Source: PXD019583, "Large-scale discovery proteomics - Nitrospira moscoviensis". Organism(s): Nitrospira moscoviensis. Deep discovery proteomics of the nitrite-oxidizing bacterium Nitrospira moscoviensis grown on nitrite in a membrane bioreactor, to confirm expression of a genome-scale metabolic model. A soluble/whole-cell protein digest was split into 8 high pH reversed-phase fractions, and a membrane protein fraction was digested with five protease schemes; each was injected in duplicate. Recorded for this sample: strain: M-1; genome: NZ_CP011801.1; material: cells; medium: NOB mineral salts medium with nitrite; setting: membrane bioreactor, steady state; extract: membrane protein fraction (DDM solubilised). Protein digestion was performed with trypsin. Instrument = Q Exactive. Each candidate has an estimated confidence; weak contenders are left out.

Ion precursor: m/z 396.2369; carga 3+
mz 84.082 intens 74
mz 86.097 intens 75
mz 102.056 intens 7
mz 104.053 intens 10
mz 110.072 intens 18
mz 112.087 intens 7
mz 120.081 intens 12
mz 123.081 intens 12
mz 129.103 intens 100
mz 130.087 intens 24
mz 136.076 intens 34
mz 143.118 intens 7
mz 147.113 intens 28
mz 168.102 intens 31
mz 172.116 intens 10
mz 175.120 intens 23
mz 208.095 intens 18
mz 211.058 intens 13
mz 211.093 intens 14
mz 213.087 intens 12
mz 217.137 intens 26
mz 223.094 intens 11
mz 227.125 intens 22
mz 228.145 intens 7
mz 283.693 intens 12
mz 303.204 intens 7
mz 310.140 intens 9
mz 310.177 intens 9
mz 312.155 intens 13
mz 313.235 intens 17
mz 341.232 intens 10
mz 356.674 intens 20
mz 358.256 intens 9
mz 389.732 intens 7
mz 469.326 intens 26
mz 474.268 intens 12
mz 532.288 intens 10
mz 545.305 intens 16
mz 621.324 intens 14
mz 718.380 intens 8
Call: RAIKPPDVYK, probability 99%
PTMs: none | Molecular formula: C55H91N15O14 | Calculated monoisotopic mass: 1185.6870 Da | Mass error: +1.6 ppm | Share of listed intensity explained: 60% | Bond coverage: 7 of 9 | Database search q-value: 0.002 | Protein match: Large ribosomal subunit protein uL6 (rplF, A0A0K2G9V7) | Species: Nitrospira moscoviensis | Neutral mass: 1185.689 Da | Residues whose order the peaks leave open: R1-A2, P6-D7
Peaks accounted for:
- immonium K-17, 84.082
- immonium L/I, 86.097
- immonium R-17, 112.087
- y1-18, 129.103
- y1-17, 130.087
- immonium Y, 136.076
- y1, 147.113
- b2, 228.145
- b5^2, 283.693
- PPD internal, 310.140
- y2, 310.177
- PDV internal, 312.155
- a3, 313.235
- b3, 341.232
- b7^2, 389.732
- b4, 469.326
- y5, 621.324
- y6, 718.380